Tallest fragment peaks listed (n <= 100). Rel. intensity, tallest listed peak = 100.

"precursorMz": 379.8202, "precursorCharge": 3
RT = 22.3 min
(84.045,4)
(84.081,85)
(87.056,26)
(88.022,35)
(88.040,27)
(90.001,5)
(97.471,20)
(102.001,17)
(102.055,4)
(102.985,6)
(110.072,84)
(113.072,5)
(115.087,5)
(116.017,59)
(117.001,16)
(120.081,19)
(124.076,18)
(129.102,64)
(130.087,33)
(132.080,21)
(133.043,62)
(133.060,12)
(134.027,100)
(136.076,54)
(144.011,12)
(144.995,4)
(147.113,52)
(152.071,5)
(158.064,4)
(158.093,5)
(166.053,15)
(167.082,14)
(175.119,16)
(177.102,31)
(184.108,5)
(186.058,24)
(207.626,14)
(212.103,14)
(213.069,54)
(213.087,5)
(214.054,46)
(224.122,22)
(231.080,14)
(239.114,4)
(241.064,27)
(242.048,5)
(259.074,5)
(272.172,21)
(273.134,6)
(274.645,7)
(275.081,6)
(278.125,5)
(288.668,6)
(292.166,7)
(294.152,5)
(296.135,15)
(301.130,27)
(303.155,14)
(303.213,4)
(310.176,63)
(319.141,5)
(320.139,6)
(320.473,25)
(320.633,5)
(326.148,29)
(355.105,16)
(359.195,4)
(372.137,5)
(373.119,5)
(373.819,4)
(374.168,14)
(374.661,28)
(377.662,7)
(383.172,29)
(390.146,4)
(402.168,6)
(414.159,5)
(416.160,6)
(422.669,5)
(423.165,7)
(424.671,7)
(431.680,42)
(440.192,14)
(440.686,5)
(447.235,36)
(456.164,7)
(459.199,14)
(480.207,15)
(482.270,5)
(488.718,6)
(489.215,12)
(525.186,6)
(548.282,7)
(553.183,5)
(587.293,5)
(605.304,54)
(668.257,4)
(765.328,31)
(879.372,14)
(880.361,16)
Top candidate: C(cam)PN(deam)C(cam)GTHYK, 90%
Modifications: carbamidomethylation on C1, deamidation on N3 and carbamidomethylation on C4 | Elemental formula: C46H68N14O16S2 | Monoisotopic mass: 1136.4379 Da | Share of listed intensity explained: 48% | Cleavages seen: 8 of 8 | Observed mass: 1136.439 Da
Labelled peaks: y1 at 147.113; y2 at 310.176; y3 at 447.235; y3++ at 224.122; y4 at 548.282; y4++ at 274.645; y5 at 605.304; y5++ at 303.155; y6 at 765.328; y6++ at 383.172; y7 at 880.361; y7++ at 440.686; y8++ at 489.215; b3 at 373.119; y1-H2O at 129.102; y1-NH3 at 130.087; y2-H2O at 292.166; y5-H2O at 587.293; y5-H2O++ at 294.152; y6-H2O++ at 374.168; y6-NH3++ at 374.661; y7-H2O++ at 431.680; y8-H2O++ at 480.207; b3-H2O at 355.105; a1 at 133.043; p-H2O+++ at 373.819; int. GTH-H2O at 278.125; int. GTH at 296.135; int. C(cam)GTH at 456.164; int. GTHY at 459.199; imm(K-NH3) at 84.081; imm(H) at 110.072; imm(Y) at 136.076

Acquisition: Sample origin: Mus musculus. Sample conditions: genotype: wild type. Protease used: trypsin. Run on Q Exactive Plus, fragmented with HCD.